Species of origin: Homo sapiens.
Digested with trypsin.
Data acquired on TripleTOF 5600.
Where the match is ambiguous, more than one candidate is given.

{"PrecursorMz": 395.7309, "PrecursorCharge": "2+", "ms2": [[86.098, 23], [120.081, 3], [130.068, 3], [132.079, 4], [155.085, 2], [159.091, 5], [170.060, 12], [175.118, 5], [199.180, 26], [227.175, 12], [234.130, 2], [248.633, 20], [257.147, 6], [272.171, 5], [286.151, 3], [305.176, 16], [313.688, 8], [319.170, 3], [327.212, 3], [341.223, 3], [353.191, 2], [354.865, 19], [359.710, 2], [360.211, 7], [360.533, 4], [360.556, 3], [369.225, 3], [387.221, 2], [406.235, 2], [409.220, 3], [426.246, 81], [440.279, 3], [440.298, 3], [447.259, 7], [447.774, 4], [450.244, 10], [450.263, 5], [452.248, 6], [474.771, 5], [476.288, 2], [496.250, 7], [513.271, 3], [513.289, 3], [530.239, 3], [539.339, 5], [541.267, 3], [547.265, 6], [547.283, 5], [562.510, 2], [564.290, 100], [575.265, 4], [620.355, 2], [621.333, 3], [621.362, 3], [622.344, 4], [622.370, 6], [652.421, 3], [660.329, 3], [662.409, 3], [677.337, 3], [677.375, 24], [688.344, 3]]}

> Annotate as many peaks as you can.
ion	m/z
y1 +R	175.12
y4 +GAF	450.24
y5 +N	564.29
y6 +L	677.38
b2 +IL	227.18
b3 +N	341.22
y5-NH3	547.27
b5-NH3	452.25
a2	199.18
parent-NH3++	387.22
imm L/I	86.10
imm F	120.08

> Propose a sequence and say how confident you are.
1. ILNGAFR (fairly high)

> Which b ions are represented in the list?
b2 and b3.